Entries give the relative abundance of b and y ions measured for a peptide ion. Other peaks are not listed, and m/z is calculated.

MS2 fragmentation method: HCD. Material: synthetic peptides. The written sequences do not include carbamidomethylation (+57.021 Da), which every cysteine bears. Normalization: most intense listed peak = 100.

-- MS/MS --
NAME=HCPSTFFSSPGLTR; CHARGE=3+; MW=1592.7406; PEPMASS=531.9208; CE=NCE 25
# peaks
ion at 175.119, 3 y1
ion at 272.166, 48 y5(2+)
ion at 276.167, 1 y2
ion at 298.097, 14 b2
ion at 315.682, 10 y6(2+)
ion at 365.652, 7 b6(2+)
ion at 389.251, 1 y3
ion at 432.732, 4 y8(2+)
ion at 439.187, 10 b7(2+)
ion at 446.272, 15 y4
ion at 482.703, 8 b8(2+)
ion at 543.325, 100 y5
ion at 583.229, 25 b5
ion at 630.357, 28 y6
ion at 717.389, 59 y7
ion at 730.298, 72 b6
ion at 864.457, 22 y8
ion at 877.366, 13 b7
ion at 964.398, 4 b8
ion at 1051.430, 5 b9

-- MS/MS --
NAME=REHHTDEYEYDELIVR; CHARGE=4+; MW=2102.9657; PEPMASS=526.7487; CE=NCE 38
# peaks
ion at 175.119, 100 y1
ion at 274.187, 55 y2
ion at 280.638, 8 b4(2+)
ion at 286.151, 14 b2
ion at 315.203, 8 y5(2+)
ion at 331.162, 12 b5(2+)
ion at 387.271, 90 y3
ion at 388.675, 69 b6(2+)
ion at 423.210, 34 b3
ion at 453.197, 87 b7(2+)
ion at 454.190, 13 b10(3+)
ion at 500.355, 57 y4
ion at 534.728, 29 b8(2+)
ion at 560.269, 25 b4
ion at 599.250, 37 b9(2+)
ion at 629.398, 32 y5
ion at 661.316, 4 b5
ion at 738.295, 9 b11(2+)
ion at 744.425, 20 y6
ion at 776.343, 24 b6
ion at 905.386, 20 b7
ion at 1197.492, 7 b9

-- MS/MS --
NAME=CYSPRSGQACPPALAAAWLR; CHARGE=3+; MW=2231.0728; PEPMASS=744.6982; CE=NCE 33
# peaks
ion at 175.119, 15 y1
ion at 324.101, 16 b2
ion at 411.133, 13 b3
ion at 468.703, 12 b8(2+)
ion at 474.282, 3 y3
ion at 484.787, 16 y9(2+)
ion at 504.222, 8 b9(2+)
ion at 533.314, 100 y10(2+)
ion at 545.319, 6 y4
ion at 584.237, 3 b10(2+)
ion at 616.357, 22 y5
ion at 687.394, 35 y6
ion at 800.478, 29 y7
ion at 808.341, 2 b7
ion at 844.388, 7 b16(2+)
ion at 871.515, 24 y8
ion at 911.481, 9 y17(2+)
ion at 936.399, 10 b8
ion at 954.997, 20 y18(2+)
ion at 968.568, 80 y9
ion at 1007.436, 32 b9
ion at 1065.620, 80 y10
ion at 1167.467, 53 b10

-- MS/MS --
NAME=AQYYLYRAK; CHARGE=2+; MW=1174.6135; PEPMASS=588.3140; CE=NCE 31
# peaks
ion at 147.113, 2 y1
ion at 200.103, 64 b2
ion at 218.150, 2 y2
ion at 363.166, 16 b3
ion at 374.251, 7 y3
ion at 407.235, 2 y6(2+)
ion at 488.766, 12 y7(2+)
ion at 526.230, 2 b4
ion at 537.314, 27 y4
ion at 552.795, 3 y8(2+)
ion at 650.398, 39 y5
ion at 813.462, 59 y6
ion at 958.478, 4 b7
ion at 976.525, 100 y7

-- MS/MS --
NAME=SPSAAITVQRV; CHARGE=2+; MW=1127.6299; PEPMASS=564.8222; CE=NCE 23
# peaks
ion at 118.086, 3 y1
ion at 185.092, 21 b2
ion at 272.124, 12 b3
ion at 274.187, 10 y2
ion at 343.161, 22 b4
ion at 358.227, 1 y6(2+)
ion at 393.745, 2 y7(2+)
ion at 402.246, 21 y3
ion at 414.198, 55 b5
ion at 472.780, 5 y9(2+)
ion at 501.314, 27 y4
ion at 506.283, 36 b10(2+)
ion at 521.306, 32 y10(2+)
ion at 527.282, 40 b6
ion at 602.362, 100 y5
ion at 628.330, 10 b7
ion at 715.446, 75 y6
ion at 727.398, 4 b8
ion at 786.483, 61 y7
ion at 855.457, 3 b9
ion at 857.520, 22 y8
ion at 944.552, 33 y9

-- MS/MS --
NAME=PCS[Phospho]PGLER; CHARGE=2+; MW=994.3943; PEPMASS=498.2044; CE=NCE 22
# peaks
ion at 175.119, 13 y1
ion at 258.091, 32 b2
ion at 304.162, 7 y2
ion at 417.246, 3 y3
ion at 425.089, 77 b3
ion at 474.267, 4 y4
ion at 571.320, 100 y5
ion at 692.247, 4 b6
ion at 738.318, 24 y6
ion at 821.290, 5 b7
ion at 898.349, 16 y7